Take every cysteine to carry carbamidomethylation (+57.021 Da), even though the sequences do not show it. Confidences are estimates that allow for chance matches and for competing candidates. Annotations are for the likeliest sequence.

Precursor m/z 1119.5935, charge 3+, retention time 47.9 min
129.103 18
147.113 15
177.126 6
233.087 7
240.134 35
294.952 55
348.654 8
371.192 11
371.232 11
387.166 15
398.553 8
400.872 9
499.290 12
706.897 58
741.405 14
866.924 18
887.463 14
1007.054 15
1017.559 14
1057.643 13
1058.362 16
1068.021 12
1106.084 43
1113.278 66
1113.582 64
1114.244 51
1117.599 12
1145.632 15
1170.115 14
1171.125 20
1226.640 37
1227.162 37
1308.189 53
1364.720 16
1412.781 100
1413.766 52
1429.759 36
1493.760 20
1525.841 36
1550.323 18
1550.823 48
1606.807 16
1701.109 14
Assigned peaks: y1 (147.11), y9 (1057.64), y12 (1412.78), y12++ (706.90), y13 (1525.84), y19++ (1106.08), y20++ (1170.12), y21++ (1226.64), y22++ (1308.19), y23++ (1364.72), b3 (371.23), b4 (499.29), b6 (741.41), b8 (1017.56), b9 (1145.63), y1-H2O (129.10), b2-H2O (240.13), b7-NH3 (887.46), precursor-NH3+++ (1113.58), internal-LQE (371.19)
Possible peptides:
- EKLQEIYLQAEEQEVLPEELSNRLEVVK picked at isotope +1	90%
Modified residues: none | Share of listed intensity explained: 52% | Bond coverage: 11 of 27 | Neutral mass: 3355.759 Da (M+1 peak) | Residues whose order the peaks leave open: E1-L3, A10-V15, P17-E19, L20-V27

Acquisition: The sample was taken from Homo sapiens. Digestion enzyme: trypsin. Ion dissociation was performed by HCD.